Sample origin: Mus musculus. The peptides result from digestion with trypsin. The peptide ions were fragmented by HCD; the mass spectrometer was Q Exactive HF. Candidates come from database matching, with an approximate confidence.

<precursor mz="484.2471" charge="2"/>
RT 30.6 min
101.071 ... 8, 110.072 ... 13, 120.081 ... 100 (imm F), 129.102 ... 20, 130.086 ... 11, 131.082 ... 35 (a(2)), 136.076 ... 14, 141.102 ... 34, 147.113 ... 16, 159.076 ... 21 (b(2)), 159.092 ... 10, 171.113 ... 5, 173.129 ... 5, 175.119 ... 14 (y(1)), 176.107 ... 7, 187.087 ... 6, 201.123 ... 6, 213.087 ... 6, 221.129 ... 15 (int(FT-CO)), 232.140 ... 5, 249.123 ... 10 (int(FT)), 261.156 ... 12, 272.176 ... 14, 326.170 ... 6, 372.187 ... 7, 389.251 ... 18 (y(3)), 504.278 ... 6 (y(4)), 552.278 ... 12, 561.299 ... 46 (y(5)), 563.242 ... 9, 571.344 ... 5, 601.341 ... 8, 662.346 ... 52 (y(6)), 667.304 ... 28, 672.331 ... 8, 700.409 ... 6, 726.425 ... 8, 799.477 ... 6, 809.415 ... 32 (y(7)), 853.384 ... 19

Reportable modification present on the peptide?
No modification to report.

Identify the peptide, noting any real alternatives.
- SAFTGDTLR (prob. 99%)